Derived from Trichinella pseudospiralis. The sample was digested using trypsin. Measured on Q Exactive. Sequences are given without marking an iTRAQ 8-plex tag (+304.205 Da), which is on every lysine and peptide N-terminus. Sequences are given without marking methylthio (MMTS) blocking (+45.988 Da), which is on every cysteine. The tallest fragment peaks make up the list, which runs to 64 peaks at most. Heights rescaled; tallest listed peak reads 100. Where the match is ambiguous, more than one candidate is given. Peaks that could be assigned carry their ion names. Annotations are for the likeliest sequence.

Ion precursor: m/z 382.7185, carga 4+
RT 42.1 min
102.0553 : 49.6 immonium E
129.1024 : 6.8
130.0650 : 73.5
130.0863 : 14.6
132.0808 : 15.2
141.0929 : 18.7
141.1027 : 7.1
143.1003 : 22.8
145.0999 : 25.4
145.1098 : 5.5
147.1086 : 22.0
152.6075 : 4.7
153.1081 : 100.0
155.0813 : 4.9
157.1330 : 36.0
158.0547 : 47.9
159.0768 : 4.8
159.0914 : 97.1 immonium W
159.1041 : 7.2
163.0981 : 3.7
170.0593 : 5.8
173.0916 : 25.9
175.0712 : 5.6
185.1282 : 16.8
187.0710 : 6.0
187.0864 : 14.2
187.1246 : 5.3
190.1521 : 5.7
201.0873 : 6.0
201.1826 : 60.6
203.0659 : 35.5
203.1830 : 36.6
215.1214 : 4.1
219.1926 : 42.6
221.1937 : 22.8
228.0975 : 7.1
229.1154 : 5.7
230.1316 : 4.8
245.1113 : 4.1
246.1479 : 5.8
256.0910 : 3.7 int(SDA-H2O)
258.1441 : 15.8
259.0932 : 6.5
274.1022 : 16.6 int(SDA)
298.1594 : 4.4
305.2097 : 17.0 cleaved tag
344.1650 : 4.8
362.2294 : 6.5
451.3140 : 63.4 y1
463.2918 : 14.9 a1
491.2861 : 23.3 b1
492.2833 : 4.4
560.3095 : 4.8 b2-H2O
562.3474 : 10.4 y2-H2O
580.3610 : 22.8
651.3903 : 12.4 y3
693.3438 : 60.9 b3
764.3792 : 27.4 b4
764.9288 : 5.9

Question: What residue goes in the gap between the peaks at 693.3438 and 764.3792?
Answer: Spacing 71.0354 -> alanine (A), residue mass 71.0371.

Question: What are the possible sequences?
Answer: WSDALAEK
Match probability: 0.99

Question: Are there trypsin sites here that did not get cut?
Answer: Zero.

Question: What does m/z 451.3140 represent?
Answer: m/z 451.3140: y1, the last residue (K), charge 1+.